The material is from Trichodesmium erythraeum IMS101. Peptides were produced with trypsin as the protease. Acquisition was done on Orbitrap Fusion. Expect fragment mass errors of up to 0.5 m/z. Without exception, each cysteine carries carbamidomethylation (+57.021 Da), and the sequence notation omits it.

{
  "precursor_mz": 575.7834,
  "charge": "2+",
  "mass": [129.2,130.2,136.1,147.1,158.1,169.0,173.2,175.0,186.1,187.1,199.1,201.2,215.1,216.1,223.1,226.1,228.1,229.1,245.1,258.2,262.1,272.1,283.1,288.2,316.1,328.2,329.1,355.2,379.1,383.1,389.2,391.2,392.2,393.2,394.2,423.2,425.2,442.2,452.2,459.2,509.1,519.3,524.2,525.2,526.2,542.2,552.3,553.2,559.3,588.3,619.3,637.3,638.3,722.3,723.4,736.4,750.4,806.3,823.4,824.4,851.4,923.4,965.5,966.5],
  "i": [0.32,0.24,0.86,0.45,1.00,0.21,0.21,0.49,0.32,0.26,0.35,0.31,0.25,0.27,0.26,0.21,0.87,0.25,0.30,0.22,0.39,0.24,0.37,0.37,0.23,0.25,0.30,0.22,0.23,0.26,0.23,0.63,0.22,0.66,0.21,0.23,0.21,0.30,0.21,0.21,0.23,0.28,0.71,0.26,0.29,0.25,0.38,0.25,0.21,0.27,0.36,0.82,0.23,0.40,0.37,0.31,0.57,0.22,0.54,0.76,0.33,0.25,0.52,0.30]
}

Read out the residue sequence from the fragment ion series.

The precursor m/z of 575.7834 at charge 2+ translates to a neutral mass of 1149.552 Da.

Series: y; read from: C-terminus; start: water plus a proton (19.018):
y1 147.1: +128.1 = K/Q
y2 262.1: +115.0 = D
y3 393.2: +131.1 = M
y4 524.2: +131.0 = M
y5 637.3: +113.1 = L/I
y6 750.4: +113.1 = L/I
y7 851.4: +101.0 = T
y8 965.5: +114.1 = N
Step from the final y ion to the whole peptide (MH+): 185.1 = maybe A + N, or G + K/Q; order not shown

From these steps alone: {185.1}NTLLMMD(K/Q). Any L could be I.

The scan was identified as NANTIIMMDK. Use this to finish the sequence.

- NA: calculated 185.080, observed 185.1
The peptide's calculated mass is 1149.552 Da.

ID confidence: 0.99
Ion assignments:
m/z 147.1: y1
m/z 262.1: y2
m/z 393.2: y3
m/z 524.2: y4
m/z 637.3: y5
m/z 750.4: y6
m/z 851.4: y7
m/z 965.5: y8
m/z 186.1: b2
m/z 129.2: y1-H2O
m/z 245.1: y2-NH3
m/z 169.0: b2-NH3
m/z 283.1: b3-NH3
m/z 383.1: b4-H2O
m/z 158.1: a2
m/z 272.1: a3
m/z 394.2: y3 iso1
m/z 525.2: y4 iso1
m/z 638.3: y5 iso1
m/z 966.5: y8 iso1